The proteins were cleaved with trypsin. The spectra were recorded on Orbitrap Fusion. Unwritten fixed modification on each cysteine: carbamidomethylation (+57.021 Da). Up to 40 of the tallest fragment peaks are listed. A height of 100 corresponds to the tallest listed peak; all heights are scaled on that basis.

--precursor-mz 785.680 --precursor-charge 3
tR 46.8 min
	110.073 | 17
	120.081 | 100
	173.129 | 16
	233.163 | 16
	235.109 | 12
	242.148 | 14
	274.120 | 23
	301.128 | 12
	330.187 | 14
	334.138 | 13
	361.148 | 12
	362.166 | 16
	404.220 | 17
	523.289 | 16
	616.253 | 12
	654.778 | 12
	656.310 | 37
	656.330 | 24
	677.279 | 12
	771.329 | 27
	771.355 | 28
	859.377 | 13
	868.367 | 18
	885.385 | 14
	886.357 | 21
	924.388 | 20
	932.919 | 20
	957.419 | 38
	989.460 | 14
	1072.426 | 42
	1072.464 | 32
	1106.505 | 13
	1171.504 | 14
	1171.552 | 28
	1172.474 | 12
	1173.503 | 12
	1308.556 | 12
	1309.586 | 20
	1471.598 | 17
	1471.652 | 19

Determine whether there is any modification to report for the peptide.
Yep: deamidation on N14.

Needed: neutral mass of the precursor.
The calculation (m/z − 1.00728) × 3 returns 2354.018 Da.

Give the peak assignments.
404.220 = y3; 656.310 = y5; 771.329 = y6; 886.357 = y7; 957.419 = y8; 1072.426 = y9; 1171.504 = y10; 1308.556 = y11; 654.778 = y11(2+); 1471.598 = y12; 868.367 = y14(2+); 859.377 = y14-H2O(2+); 274.120 = b3-H2O; 361.148 = b4-H2O; 235.109 = internal SF; 242.148 = internal IQ; 301.128 = internal YH; 110.073 = H immonium; 120.081 = F immonium

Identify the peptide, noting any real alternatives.
GSFSIQYTYHVDAN(+0.98)DHDQTR
Match confidence: fairly high
Competing matches: n/a

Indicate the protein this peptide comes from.
Semenogelin I isoform a preproprotein (SEMG1, A4K2P2, Pan troglodytes), residues 61 to 80 (not unique: other genes encoding it, 1).

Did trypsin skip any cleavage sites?
No, none.

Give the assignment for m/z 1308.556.
The ion y11 gives the peak at m/z 1308.556; it corresponds to the last 11 residues (HVDANDHDQTR), charge 1+.

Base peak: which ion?
m/z 120.081 is assigned as F immonium, that is, the immonium ion of phenylalanine.